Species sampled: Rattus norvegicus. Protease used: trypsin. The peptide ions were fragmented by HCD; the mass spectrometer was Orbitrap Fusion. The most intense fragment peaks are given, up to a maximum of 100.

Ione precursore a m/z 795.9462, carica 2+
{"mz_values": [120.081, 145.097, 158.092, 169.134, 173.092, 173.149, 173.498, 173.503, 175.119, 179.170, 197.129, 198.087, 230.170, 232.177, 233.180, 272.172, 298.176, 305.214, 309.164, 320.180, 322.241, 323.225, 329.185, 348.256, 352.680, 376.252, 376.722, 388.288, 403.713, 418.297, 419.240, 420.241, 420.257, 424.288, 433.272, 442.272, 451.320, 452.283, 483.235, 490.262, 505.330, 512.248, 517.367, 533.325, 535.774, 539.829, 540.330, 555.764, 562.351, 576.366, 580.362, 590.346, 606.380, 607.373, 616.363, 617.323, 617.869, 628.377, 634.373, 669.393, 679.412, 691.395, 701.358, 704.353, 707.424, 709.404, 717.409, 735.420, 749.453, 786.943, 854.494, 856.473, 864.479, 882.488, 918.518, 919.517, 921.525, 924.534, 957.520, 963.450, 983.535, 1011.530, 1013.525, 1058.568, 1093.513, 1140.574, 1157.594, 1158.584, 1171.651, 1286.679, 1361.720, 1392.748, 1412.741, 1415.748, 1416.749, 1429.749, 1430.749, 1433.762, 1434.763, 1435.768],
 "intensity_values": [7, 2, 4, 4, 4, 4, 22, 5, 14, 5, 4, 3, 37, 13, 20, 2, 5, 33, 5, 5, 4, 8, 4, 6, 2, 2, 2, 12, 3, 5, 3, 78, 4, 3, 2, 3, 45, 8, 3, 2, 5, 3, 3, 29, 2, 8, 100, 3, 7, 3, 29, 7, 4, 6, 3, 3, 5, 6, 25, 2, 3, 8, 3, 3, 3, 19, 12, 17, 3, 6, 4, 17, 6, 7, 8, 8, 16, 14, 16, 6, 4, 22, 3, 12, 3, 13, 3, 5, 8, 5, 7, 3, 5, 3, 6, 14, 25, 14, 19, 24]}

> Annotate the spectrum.
451.320 -> y1 +K[+304.2071], 580.362 -> y2 +E, 709.404 -> y3 +E, 856.473 -> y4 +F, 957.520 -> y5 +T, 1058.568 -> y6 +T, 1171.651 -> y7 +L, 420.241 -> b1 +[+304.2071]-D, 533.325 -> b2 +L, 634.373 -> b3 +T, 735.420 -> b4 +T, 882.488 -> b5 +F, 1011.530 -> b6 +E, 1140.574 -> b7 +E, 562.351 -> y2-H2O, 691.395 -> y3-H2O, 616.363 -> b3-H2O, 717.409 -> b4-H2O, 864.479 -> b5-H2O, 505.330 -> a2, 606.380 -> a3, 707.424 -> a4, 854.494 -> a5, 983.535 -> a6, 786.943 -> parent-H2O(2+), 120.081 -> F immonium, 305.214 -> cleaved tag

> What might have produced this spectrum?
[+304.2071]-DLTTFEEK[+304.2071]
Confidence in the match: 99%
Alternatives: n/a